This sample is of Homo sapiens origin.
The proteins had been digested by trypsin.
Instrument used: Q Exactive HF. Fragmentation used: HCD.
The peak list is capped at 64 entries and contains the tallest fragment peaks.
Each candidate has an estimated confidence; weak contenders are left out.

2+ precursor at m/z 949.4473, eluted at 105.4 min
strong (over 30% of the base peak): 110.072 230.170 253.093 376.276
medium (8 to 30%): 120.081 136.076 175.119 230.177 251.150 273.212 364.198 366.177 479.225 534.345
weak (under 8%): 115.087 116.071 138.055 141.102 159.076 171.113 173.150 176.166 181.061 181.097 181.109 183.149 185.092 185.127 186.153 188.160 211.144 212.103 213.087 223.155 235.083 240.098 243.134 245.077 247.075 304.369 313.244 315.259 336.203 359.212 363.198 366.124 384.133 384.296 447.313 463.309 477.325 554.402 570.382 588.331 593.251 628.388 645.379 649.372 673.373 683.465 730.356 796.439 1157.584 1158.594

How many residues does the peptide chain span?
The peptide is 14 residues long.

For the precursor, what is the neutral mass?
Computed: 1896.880 Da. Method: (m/z − 1.00728) × 2.

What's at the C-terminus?
K, that is, lysine.

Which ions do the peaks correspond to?
y1 +K[+229.1629]	376.276
y2 +T	477.325
y3 +G	534.345
y4 +D	649.372
y5 +F	796.439
b3 +[+42.0106]-ALH	364.198
b4 +D	479.225
a3	336.203
internal LHD	366.177
internal HDM	384.133
Imm-H	110.072
Imm-F	120.081
intact tag	230.170

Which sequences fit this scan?
[+42.0106]-ALHDMEDFTFDGTK[+229.1629]
Certainty: 99%

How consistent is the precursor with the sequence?
The deviation from the calculated m/z of 949.4456 is +1.8 ppm.

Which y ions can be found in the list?
y1, y2, y3, y4 and y5.